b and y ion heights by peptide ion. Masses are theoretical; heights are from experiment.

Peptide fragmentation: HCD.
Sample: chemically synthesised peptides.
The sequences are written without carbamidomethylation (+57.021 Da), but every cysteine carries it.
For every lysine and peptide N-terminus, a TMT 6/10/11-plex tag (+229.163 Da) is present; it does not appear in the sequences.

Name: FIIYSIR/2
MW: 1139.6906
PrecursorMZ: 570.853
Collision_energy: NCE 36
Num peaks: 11
175.1190 999 y1
288.2030 80 y2
375.2350 60 y3
377.2386 390 b1
490.3227 420 b2
538.2984 90 y4
603.4067 490 b3
651.3824 140 y5
764.4665 170 y6
766.4701 320 b4
853.5021 210 b5

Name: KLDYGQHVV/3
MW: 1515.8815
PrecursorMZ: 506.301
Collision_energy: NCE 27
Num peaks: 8
217.1547 113 y2
354.2136 42 y3
408.2732 155 b3 2+
489.8049 14 b4 2+
518.3156 56 b5 2+
582.3448 999 b6 2+
650.8743 675 b7 2+
702.3569 28 y6

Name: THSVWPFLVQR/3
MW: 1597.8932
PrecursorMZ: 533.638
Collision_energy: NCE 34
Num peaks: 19
175.1190 70 y1
234.6420 120 b2 2+
278.1581 370 b3 2+
303.1775 40 y2
327.6923 140 b4 2+
331.2179 50 b1
380.2292 300 y6 2+
402.2459 120 y3
420.7319 100 b5 2+
468.2768 140 b2
469.2583 120 b6 2+
473.2689 50 y7 2+
515.3300 280 y4
555.3088 340 b3
654.3773 480 b4
662.3984 270 y5
759.4512 999 y6
840.4565 90 b5
945.5305 140 y7

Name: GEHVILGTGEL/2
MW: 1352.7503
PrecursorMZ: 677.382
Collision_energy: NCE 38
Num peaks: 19
132.1019 47 y1
261.1445 12 y2
287.1917 12 b1
318.1660 24 y3
383.2265 505 b5 2+
416.2343 153 b2
419.2137 24 y4
439.7685 117 b6 2+
468.2792 82 b7 2+
476.2351 24 y5
518.8030 12 b8 2+
547.3138 24 b9 2+
553.2932 999 b3
589.3192 24 y6
611.8351 12 b10 2+
652.3616 682 b4
765.4457 294 b5
878.5297 94 b6
935.5512 24 b7

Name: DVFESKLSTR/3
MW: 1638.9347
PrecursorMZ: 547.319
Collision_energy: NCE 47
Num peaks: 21
175.1190 729 y1
276.1666 120 y2
345.1971 999 b1
363.1987 140 y3
417.2740 50 y5 2+
444.2656 589 b2
460.7899 110 y6 2+
476.2827 110 y4
525.3113 30 y7 2+
582.8369 240 b6 2+
591.3340 260 b3
598.8455 60 y8 2+
639.3789 50 b7 2+
648.3797 80 y9 2+
682.8950 20 b8 2+
720.3766 200 b4
733.4188 50 b9 2+
807.4086 80 b5
920.5726 30 y6
1049.6152 30 y7
1196.6836 30 y8

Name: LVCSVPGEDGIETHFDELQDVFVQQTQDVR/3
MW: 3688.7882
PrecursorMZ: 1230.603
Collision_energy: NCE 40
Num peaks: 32
175.1190 230 y1
274.1874 929 y2
343.2543 470 b1
389.2143 50 y3
442.3227 310 b2
517.2729 40 y4
602.3533 270 b3
618.3206 70 y5
689.3854 729 b4
746.3792 100 y6
788.4538 999 b5
862.4297 40 b14 2+
874.4377 180 y7
942.5280 40 b7
973.5061 120 y8
993.4774 80 b16 2+
1057.9988 70 b17 2+
1071.5706 80 b8
1120.5746 210 y9
1186.5975 170 b9
1219.6429 320 y10
1236.0835 50 b20 2+
1243.6190 200 b10
1334.6699 180 y11
1356.7031 90 b11
1462.7285 130 y12
1485.7456 80 b12
1575.8125 90 y13
1586.7933 80 b13
1704.8551 70 y14
1819.8821 80 y15
1966.9504 40 y16

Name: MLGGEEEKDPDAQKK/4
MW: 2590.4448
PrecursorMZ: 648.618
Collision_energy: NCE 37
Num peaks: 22
361.2107 114 b1
367.2704 23 y2 2+
376.2757 91 y1
466.8183 568 y4 2+
474.2948 68 b2
531.3162 23 b3
539.6695 45 y8 3+
572.8582 999 y6 2+
582.6837 45 y9 3+
588.3377 23 b4
625.6979 45 y10 3+
630.3716 23 y7 2+
666.8653 45 b8 2+
706.7264 68 y13 3+
717.3802 45 b5
724.3788 749 b9 2+
739.3994 23 b14 3+
744.4211 68 y14 3+
830.4186 250 b11 2+
846.4229 45 b6
975.4655 45 b7
1144.7090 23 y6

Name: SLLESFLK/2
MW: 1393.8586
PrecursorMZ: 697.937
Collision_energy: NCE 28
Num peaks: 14
317.2022 190 b1
376.2757 559 y1
430.2863 410 b2
489.3598 350 y2
543.3704 529 b3
636.4282 300 y3
672.4130 899 b4
723.4603 999 y4
759.4450 260 b5
852.5028 599 y5
906.5134 170 b6
965.5869 400 y6
1019.5975 320 b7
1078.6710 200 y7

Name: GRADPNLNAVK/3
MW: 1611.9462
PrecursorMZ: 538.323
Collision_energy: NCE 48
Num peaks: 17
222.1500 230 b2 2+
257.6686 50 b3 2+
287.1917 20 b1
315.1821 999 b4 2+
363.7084 10 b5 2+
376.2757 230 y1
420.7299 70 b6 2+
443.2928 20 b2
475.3441 80 y2
477.2719 20 b7 2+
514.3299 20 b3
534.2934 50 b8 2+
546.3813 50 y3
629.3568 80 b4
660.4242 30 y4
840.4525 20 b6
984.6039 10 y7

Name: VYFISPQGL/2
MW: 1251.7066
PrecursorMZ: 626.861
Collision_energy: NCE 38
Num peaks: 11
132.1019 100 y1
189.1234 100 y2
317.1819 70 y3
329.2386 350 b1
414.2347 240 y4
492.3019 539 b2
501.2667 30 y5
639.3704 999 b3
752.4544 519 b4
839.4865 509 b5
1064.5978 20 b7

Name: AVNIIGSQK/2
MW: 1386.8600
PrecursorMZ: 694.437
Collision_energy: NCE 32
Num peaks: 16
301.2073 549 b1
376.2757 360 y1
400.2757 509 b2
504.3343 130 y2
514.3187 450 b3
591.3663 180 y3
627.4027 689 b4
648.3878 999 y4
740.4868 509 b5
761.4719 679 y5
797.5082 150 b6
874.5559 180 y6
884.5403 110 b7
988.5989 440 y7
1012.5989 90 b8
1087.6672 250 y8

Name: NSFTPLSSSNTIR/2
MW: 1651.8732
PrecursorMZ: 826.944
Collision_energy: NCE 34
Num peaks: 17
175.1190 666 y1
288.2030 133 y2
344.2131 666 b1
389.2507 67 y3
431.2452 533 b2
578.3136 599 b3
590.3256 67 y5
677.3577 133 y6
679.3613 999 b4
764.3897 133 y7
889.4981 266 b6
974.5266 799 y9
976.5301 133 b7
1063.5621 67 b8
1075.5742 200 y10
1222.6426 133 y11
1309.6747 200 y12